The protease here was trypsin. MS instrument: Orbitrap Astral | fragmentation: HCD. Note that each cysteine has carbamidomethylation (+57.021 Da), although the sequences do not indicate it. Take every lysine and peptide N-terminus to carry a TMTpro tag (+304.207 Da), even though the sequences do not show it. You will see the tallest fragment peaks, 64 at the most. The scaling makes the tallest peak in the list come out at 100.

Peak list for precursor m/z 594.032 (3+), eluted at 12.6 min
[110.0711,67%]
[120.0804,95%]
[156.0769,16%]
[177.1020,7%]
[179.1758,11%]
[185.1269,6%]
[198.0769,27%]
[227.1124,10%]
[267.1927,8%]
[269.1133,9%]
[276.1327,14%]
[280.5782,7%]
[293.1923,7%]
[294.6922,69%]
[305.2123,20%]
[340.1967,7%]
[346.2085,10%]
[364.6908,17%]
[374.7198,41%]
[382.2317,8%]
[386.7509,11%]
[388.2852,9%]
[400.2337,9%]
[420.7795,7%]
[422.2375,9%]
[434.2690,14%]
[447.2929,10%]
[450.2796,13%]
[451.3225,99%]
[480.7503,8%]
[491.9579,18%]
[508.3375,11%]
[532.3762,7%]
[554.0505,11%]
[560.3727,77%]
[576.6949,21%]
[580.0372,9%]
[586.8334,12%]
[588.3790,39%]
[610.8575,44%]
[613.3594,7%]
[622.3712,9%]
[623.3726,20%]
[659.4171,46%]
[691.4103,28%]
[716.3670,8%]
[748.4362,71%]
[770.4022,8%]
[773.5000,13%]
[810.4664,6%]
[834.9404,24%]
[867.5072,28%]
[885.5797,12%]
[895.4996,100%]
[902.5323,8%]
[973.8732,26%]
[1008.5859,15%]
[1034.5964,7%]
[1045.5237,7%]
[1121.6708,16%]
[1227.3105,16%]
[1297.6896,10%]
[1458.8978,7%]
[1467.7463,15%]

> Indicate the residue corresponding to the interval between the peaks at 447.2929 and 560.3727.
Gap: 113.0798 | Match: leucine or isoleucine (L/I) | Residue mass: 113.0841

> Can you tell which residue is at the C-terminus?
That is lysine (K).

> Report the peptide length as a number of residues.
Its length is 11 residues.

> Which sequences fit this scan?
AAIMGFILAHK (near certain)

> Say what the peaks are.
immonium H: 110.07
immonium F: 120.08
int AI: 185.13
y2²⁺: 294.69
intact tag: 305.21
y4²⁺: 386.75
b2: 447.29
y1: 451.32
a3: 532.38
b3: 560.37
y2: 588.38
y8²⁺: 610.86
y3: 659.42
b4: 691.41
b5: 748.44
a6: 867.51
y5: 885.58
b6: 895.50
b7: 1008.59
b8: 1121.67

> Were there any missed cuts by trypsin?
None present.

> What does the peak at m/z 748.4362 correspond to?
Peak at m/z 748.4362, assigned b5: the first 5 residues (AAIMG), charge 1+.

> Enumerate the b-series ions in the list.
b2, b3, b4, b5, b6, b7 and b8.

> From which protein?
Amine oxidase [flavin-containing] B (MAOB, P27338), residues 338 to 348.